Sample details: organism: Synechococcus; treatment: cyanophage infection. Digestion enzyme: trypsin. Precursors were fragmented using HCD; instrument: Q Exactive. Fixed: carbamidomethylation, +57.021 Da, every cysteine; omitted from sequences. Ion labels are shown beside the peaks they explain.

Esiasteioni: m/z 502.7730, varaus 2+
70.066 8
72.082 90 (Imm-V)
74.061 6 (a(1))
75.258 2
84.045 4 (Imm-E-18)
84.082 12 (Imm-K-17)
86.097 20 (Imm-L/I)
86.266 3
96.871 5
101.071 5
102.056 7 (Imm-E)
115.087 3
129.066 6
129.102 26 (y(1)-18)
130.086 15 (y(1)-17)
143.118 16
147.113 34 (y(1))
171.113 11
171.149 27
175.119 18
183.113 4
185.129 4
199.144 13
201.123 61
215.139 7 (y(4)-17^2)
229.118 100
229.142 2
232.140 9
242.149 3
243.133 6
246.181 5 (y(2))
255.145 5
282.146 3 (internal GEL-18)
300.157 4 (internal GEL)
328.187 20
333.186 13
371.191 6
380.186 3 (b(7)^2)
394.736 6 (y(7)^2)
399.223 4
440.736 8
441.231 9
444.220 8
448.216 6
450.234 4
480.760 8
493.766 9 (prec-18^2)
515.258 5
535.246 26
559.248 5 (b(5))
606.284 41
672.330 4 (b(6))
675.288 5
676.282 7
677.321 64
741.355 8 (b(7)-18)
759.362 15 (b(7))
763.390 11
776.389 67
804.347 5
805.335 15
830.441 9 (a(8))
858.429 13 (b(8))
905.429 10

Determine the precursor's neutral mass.
Applying (m/z − 1.00728) × 2 yields 1003.531 Da.

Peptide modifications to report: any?
Nope.

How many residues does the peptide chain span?
Length: 9 residues.

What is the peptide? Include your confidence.
TDRGELSVK (confidence 0.95)
Probable co-eluting peptide: VEVAASDSAR [z=2] - y(1) 175.119, b(2) 229.118, b(3) 328.187, y(3) 333.186, b(4) 399.223, y(4) 448.216, y(5) 535.246, y(6) 606.284, y(7) 677.321, y(8) 776.389, y(9) 905.429